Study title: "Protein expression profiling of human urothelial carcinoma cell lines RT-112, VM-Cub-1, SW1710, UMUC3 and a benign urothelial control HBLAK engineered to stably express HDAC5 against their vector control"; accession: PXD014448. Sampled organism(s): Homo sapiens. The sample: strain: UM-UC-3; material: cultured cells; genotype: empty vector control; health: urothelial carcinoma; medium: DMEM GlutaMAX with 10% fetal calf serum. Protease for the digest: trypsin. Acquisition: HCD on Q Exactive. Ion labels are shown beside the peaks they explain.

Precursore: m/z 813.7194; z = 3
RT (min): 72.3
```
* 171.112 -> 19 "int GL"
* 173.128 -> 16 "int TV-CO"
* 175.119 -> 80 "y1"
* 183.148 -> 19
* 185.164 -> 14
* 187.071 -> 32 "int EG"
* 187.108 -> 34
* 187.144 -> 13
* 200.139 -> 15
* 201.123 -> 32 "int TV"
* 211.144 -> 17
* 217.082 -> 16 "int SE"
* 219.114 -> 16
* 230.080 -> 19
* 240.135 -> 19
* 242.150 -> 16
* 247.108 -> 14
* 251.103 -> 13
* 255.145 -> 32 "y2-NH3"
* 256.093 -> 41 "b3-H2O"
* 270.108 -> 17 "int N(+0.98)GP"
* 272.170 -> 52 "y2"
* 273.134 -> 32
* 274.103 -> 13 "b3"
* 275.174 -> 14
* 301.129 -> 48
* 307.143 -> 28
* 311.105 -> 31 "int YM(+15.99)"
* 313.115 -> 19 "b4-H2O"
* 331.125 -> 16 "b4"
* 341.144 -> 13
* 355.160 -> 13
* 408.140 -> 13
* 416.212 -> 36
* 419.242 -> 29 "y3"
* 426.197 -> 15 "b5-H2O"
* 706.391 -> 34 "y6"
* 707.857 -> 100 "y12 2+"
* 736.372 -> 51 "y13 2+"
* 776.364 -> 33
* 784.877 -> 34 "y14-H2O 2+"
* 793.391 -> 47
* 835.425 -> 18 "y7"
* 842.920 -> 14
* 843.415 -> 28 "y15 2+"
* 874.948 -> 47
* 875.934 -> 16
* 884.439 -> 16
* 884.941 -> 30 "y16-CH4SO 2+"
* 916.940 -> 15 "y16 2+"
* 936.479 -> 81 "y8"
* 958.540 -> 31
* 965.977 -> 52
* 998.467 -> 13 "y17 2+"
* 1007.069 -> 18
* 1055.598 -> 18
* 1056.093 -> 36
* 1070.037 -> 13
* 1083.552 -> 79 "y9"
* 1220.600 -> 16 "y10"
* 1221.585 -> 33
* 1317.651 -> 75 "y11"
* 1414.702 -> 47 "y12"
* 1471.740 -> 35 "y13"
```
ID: GSEGLYM(+15.99)VN(+0.98)GPPHFTESTVFPR
Match confidence: likely
Competing matches: GSEGLYM(+15.99)VNGPPHFTESTVFPR at M+1 (long shot)
Observed mass: 2438.136 Da